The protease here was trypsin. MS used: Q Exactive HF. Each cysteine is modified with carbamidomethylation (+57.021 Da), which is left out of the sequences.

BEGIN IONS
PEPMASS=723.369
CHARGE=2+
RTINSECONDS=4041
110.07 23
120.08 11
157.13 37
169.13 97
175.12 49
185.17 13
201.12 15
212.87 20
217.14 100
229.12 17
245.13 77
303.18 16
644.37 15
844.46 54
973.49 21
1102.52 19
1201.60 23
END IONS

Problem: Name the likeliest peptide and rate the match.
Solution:
* IMVEEAEVIEGAR - secure

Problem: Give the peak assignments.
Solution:
| m/z | ion |
|---|---|
| 175.12 | y1 |
| 201.12 | VE-CO internal |
| 217.14 | a2 |
| 229.12 | VE internal |
| 245.13 | b2 |
| 303.18 | y3 |
| 644.37 | y6 |
| 844.46 | y8 |
| 973.49 | y9 |
| 1102.52 | y10 |
| 1201.60 | y11 |

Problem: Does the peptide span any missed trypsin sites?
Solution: None present.

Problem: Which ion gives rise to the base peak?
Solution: m/z 217.14: a2, the first 2 residues (IM), charge 1+, minus CO.